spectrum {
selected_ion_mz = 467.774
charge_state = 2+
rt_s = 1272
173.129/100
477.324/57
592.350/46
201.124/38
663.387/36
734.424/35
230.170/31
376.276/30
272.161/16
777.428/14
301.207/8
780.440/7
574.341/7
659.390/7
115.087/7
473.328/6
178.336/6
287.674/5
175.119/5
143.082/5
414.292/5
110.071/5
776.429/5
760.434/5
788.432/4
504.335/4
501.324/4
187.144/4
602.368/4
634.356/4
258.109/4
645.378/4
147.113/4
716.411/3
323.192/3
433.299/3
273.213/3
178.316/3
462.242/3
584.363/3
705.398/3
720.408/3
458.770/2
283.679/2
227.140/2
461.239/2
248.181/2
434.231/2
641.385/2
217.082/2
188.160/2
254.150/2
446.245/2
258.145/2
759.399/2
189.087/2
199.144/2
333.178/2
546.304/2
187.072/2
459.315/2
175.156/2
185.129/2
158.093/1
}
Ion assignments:
115.09,int AA-28
143.08,int AA
173.13,a2
185.13,int LA
187.07,int AD
189.09,int DT-28
201.12,b2
217.08,int DT
230.17,intact tag
254.15,b3-18
258.11,int AAD
272.16,b3
323.19,y4-18^2
376.28,y1
458.77,parent-18^2
459.32,y2-18
477.32,y2
574.34,y3-18
592.35,y3
645.38,y4-18
663.39,y4
716.41,y5-18
734.42,y5
Possible peptides:
1. SLAADTK[TMT6plex] (98%)
Mods: a TMT 6/10/11-plex tag on K7 | Elemental formula: C37[13C]4H72N9[15N]O14 | Monoisotopic mass: 933.5334 Da | Intensity explained: 74%

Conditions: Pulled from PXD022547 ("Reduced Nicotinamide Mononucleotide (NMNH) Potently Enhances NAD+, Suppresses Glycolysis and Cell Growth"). Species: Homo sapiens. Recorded for this sample: material: cultured cells. Peptides were generated by digestion with trypsin. For these measurements the instrument was Orbitrap Fusion Lumos and fragmentation was done by HCD.